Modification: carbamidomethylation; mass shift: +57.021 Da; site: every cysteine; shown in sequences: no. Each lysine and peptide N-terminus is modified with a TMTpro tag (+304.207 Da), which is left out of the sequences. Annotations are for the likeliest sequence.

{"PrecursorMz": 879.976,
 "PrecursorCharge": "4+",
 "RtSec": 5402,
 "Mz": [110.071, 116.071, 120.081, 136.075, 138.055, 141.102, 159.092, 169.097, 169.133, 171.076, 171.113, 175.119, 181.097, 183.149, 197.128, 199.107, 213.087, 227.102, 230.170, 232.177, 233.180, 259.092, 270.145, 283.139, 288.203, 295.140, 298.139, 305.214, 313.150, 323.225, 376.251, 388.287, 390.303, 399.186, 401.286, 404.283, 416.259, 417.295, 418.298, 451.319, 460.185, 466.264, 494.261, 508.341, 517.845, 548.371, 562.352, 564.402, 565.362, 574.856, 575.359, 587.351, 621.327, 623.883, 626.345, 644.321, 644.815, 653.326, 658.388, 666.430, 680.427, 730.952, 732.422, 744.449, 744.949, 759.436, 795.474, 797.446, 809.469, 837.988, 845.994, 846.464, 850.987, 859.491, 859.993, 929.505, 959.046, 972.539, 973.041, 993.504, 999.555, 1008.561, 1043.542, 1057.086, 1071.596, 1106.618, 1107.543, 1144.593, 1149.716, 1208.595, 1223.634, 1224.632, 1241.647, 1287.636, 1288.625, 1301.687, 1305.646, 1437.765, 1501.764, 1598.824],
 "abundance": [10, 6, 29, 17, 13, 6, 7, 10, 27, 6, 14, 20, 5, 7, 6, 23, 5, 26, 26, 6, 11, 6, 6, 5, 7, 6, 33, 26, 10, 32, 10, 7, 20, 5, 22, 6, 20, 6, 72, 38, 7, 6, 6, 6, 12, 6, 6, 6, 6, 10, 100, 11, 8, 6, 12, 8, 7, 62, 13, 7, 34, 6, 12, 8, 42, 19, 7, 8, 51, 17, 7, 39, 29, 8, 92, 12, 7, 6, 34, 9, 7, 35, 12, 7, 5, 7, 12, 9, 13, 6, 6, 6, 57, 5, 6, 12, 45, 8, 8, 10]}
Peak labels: 141.10 internal-AP-CO; 169.10 internal-AP; 169.13 internal-PV-CO; 171.11 internal-TP-CO; 175.12 y1; 181.10 internal-TP-H2O; 197.13 internal-PV; 199.11 internal-TP; 213.09 internal-DP; 227.10 internal-PE; 259.09 internal-EE; 288.20 y2; 295.14 internal-PTN-H2O; 298.14 internal-PEA; 305.21 intact tag; 313.15 internal-PTN; 390.30 a1; 399.19 internal-TPEA; 401.29 y3; 418.30 b1; 460.19 internal-PTNM(+15.99); 494.26 internal-PEAPV; 517.85 b4++; 575.36 b5++; 587.35 y5; 621.33 y12-CH4SO++; 623.88 b6++; 644.32 y12-H2O++; 644.82 y12-NH3++; 653.33 y12++; 658.39 y6; 680.43 b7++; 732.42 internal-PSKD; 744.95 b8++; 759.44 y7; 809.47 b9++; 846.46 y8; 850.99 b10-H2O++; 859.99 b10++; 929.51 y9-CH4SO; 973.04 b12++; 993.50 y9; 999.56 b13-H2O++; 1008.56 b13++; 1043.54 y10-CH4SO; 1057.09 b14++; 1106.62 b15++; 1107.54 y10; 1144.59 y11-CH4SO; 1149.72 b5; 1208.60 y11; 1241.65 y12-CH4SO; 1287.64 y12-H2O; 1288.63 y12-NH3; 1305.65 y12; 1437.77 y14-CH4SO; 1501.76 y14
Plausible peptides:
#1 IPSKDPLEETPEAPVPTNM(+15.99)STAADLLR (0.99)
Modifications: oxidation on M19
Molecular formula: C141[13C]14H256N34[15N]4O51S
Explained intensity: 73%
Source protein: Tensin-2 (TNS2, Q63HR2)
Species: Homo sapiens

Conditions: Organism(s): Homo sapiens. Proteins were subjected to digestion with trypsin. Note that the data were acquired on Orbitrap Exploris 480 with HCD fragmentation.